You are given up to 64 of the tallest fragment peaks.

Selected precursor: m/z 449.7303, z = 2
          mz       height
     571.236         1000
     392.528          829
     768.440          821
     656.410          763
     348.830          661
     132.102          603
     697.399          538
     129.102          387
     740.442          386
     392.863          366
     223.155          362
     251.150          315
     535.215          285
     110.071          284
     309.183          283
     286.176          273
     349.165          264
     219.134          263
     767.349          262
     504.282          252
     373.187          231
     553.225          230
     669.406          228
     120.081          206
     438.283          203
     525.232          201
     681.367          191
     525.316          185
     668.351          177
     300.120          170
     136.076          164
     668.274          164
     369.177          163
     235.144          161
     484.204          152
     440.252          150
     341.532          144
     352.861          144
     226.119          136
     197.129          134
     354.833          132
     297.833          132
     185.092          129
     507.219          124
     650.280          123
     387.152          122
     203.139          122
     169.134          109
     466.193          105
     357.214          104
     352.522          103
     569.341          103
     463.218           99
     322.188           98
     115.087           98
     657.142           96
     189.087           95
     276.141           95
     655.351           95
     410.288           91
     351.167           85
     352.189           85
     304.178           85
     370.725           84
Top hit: SPSPSDPVL - 75%; SDPPSPSVL - 15%
More than one sequence is compatible with the scan.
Ion assignments, assuming the first: 132.10 -> y1 | 185.09 -> b2 | 351.17 -> b4-H2O | 369.18 -> b4 | 553.23 -> b6-H2O | 571.24 -> b6 | 650.28 -> b7-H2O

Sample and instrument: The sample material stems from Homo sapiens. Recorded for this sample: material: primary tumor tissue (large intestine); clinical group: colorectal adenocarcinoma; extract: HLA class I peptides (W6/32 immunoprecipitation). The samples were not digested with a protease. These spectra were measured on Orbitrap Ascend.